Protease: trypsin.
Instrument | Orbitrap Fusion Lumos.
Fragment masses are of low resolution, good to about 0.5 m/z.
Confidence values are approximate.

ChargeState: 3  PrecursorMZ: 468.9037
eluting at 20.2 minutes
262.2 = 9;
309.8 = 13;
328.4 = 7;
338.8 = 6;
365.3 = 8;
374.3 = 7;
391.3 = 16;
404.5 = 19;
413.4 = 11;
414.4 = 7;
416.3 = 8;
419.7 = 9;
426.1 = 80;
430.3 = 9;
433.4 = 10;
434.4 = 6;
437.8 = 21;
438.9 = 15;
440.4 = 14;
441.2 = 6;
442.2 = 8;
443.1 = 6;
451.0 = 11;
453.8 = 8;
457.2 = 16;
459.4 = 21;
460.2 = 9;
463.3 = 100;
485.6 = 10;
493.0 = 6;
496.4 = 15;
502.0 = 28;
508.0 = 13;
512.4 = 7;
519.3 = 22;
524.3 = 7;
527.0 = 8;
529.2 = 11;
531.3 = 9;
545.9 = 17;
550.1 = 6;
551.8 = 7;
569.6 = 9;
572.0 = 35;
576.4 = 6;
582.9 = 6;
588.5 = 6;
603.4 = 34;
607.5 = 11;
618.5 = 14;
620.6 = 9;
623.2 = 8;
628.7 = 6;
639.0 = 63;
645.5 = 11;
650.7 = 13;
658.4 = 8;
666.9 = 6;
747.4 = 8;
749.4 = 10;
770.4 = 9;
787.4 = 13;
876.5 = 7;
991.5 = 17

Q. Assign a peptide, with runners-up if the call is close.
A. KADVDEEVKESR (prob. 0.99)

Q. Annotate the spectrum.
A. 262.2: y2, 309.8: y5++, 391.3: y3, 463.3: precursor-H2O+++, 496.4: y8++, 508.0: b9++, 519.3: y4, 545.9: y9++, 572.0: b10++, 603.4: y10++, 618.5: y5, 639.0: y11++, 658.4: b6, 747.4: y6, 787.4: b7, 876.5: y7, 991.5: y8

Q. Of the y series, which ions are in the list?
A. y2, y3, y4, y5, y6, y7, y8, y9, y10 and y11.

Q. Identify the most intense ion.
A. m/z 463.3 is due to precursor-H2O+++, that is, the whole peptide after loss of water.

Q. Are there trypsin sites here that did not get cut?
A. The count is 2, after K1 and K9.

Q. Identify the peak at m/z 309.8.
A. The peak at m/z 309.8 is assigned to y5++, which represents the last 5 residues (VKESR), charge 2+.